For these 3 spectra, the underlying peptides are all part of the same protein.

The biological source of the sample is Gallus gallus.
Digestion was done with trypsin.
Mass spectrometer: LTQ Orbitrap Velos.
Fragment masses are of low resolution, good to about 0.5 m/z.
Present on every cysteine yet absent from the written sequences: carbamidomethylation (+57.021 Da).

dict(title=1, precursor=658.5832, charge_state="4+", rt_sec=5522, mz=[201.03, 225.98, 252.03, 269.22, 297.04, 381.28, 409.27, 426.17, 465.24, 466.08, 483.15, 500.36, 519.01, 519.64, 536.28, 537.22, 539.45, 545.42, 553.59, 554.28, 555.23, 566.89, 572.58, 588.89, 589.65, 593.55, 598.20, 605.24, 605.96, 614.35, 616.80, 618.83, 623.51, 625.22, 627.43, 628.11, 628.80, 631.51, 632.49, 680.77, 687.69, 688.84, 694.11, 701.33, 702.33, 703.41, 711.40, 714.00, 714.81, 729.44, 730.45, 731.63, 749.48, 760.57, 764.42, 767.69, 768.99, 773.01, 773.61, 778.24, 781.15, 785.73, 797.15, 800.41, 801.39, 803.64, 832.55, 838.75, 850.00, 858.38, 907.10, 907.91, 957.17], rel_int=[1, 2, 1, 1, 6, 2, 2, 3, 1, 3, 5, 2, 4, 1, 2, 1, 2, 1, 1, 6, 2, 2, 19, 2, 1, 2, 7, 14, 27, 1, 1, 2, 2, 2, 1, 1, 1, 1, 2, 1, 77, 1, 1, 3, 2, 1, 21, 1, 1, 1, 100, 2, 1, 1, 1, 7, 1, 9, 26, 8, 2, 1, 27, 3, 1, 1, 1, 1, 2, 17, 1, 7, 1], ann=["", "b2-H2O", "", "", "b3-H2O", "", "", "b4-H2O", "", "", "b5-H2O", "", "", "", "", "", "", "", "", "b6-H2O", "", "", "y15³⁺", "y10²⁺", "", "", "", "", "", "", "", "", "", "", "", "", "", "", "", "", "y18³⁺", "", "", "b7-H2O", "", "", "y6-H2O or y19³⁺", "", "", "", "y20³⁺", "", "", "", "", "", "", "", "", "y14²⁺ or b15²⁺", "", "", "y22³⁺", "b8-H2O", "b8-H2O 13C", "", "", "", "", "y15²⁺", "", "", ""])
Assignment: ENAEGAFVVCGALHVAYNTRLPSR, secure, 99%

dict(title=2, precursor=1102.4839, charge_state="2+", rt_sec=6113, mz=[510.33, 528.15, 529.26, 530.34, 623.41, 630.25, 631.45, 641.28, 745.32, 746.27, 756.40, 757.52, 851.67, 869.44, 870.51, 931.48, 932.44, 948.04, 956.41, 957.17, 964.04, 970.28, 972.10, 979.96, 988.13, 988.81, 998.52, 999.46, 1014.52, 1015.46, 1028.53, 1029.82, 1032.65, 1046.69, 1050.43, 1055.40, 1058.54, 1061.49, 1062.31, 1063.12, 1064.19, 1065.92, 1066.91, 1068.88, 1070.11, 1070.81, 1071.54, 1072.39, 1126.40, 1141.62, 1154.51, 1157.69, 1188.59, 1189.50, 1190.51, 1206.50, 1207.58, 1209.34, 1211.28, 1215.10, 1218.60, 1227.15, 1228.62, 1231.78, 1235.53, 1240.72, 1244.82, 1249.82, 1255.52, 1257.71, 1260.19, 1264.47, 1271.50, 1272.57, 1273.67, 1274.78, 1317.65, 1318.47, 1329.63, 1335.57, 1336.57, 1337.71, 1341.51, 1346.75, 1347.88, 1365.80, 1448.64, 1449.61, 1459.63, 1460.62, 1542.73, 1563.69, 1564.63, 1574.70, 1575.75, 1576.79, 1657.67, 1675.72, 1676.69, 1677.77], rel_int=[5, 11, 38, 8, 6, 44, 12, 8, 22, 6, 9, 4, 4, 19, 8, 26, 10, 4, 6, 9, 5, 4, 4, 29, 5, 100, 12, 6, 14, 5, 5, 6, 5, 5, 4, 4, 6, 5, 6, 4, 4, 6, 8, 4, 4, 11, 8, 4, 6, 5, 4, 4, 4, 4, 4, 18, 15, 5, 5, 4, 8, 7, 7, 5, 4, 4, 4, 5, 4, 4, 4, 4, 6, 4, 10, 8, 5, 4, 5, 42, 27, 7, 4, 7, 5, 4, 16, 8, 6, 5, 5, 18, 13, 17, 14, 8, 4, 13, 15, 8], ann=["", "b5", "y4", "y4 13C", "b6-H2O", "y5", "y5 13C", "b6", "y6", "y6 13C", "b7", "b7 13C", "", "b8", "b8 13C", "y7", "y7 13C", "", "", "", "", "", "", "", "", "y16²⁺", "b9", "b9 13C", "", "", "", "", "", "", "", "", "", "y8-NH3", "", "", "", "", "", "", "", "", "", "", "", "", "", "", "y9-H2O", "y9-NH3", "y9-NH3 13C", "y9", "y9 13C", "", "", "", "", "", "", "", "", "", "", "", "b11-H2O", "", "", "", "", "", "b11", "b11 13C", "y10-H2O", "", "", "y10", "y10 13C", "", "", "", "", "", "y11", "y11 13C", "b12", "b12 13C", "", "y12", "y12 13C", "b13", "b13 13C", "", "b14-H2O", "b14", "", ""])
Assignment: LDPDSLDIEQM[Oxidation]WDTPCPR, secure, 99%

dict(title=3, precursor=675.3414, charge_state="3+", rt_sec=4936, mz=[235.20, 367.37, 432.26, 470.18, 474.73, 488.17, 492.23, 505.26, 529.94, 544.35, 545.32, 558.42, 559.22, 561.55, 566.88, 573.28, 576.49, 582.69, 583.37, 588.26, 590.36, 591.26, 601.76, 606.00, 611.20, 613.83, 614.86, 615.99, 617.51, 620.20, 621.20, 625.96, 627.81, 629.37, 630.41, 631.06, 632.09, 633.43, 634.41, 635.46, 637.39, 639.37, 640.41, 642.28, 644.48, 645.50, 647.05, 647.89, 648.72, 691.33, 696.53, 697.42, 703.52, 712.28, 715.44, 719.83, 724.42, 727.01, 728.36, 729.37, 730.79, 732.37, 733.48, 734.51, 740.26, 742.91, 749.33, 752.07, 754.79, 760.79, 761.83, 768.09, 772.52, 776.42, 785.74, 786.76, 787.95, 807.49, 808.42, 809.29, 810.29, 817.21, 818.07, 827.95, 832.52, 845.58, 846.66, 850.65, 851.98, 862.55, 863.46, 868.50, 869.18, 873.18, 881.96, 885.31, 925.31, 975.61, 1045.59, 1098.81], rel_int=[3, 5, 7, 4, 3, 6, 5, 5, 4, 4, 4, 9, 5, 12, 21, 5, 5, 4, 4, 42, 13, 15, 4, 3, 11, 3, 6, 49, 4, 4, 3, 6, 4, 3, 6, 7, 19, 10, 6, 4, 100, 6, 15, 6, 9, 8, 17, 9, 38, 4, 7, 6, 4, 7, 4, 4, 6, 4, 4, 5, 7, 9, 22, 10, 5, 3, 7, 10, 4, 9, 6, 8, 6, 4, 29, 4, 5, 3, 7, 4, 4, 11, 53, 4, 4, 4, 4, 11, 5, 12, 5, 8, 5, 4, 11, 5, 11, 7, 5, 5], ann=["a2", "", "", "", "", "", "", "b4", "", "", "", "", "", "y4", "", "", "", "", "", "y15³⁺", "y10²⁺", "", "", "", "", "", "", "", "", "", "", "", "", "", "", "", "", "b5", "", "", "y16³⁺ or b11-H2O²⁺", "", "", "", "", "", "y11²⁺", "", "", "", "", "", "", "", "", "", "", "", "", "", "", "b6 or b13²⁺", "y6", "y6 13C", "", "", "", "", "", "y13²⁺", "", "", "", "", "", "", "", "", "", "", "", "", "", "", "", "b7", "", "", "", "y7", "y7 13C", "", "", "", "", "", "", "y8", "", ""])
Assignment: DFKNQVLGM[Oxidation]LETAEKER, secure, 99%

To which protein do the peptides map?
Olfactomedin-like protein 3 (OLFML3, Q25C36).

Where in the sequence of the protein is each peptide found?
DFKNQVLGMLETAEKER (55-71), LDPDSLDIEQMWDTPCPR (288-305), ENAEGAFVVCGALHVAYNTRLPSR (306-329).

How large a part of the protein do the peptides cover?
59 of its 392 residues (15%).